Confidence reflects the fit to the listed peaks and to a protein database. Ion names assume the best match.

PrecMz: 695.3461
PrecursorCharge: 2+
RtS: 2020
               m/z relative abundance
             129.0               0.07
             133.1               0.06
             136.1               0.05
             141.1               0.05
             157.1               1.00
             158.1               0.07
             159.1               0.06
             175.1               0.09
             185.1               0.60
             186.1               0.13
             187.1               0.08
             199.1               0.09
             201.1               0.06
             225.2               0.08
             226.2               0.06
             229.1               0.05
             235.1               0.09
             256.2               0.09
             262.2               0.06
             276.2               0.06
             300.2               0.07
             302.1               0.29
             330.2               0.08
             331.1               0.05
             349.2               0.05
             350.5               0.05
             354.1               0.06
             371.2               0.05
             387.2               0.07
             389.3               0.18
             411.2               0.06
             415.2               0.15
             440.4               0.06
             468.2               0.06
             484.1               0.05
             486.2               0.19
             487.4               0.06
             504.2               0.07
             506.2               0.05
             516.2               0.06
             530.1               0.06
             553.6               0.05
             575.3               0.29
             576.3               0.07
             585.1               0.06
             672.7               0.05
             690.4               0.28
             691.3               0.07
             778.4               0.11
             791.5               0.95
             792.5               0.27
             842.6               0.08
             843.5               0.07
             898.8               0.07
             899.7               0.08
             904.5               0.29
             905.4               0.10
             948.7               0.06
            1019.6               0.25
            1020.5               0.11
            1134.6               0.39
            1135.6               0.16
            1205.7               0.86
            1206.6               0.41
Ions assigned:
157.1,a2
175.1,y1
185.1,b2
256.2,b3
276.2,y2
371.2,b4
389.3,y3
468.2,b5-H2O
486.2,b5
504.2,y4
575.3,y5
576.3,y5 isotope
690.4,y6
691.3,y6 isotope
791.5,y7
792.5,y7 isotope
904.5,y8
905.4,y8 isotope
1019.6,y9
1020.5,y9 isotope
1134.6,y10
1135.6,y10 isotope
1205.7,y11
1206.6,y11 isotope
Rank 1: AIADDITDADLTR
P(correct): 0.99
Alternative assignments: none in contention
Share of listed intensity explained: 70%; Backbone bonds with an ion: 11 of 12; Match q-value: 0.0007; Source protein: SLH domain-containing protein (Ccel_3398, B8I1Q1); Species: Ruminiclostridium cellulolyticum; Neutral mass: 1388.678 Da; Specificity: one end was not made by the enzyme; Residues whose order the peaks leave open: A1-I2

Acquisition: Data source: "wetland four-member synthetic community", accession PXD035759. Enzyme: trypsin. The fragmentation method was HCD, and the measurements were made on LTQ Orbitrap Elite. Fragments were measured at unit resolution, so match them within 0.5 m/z.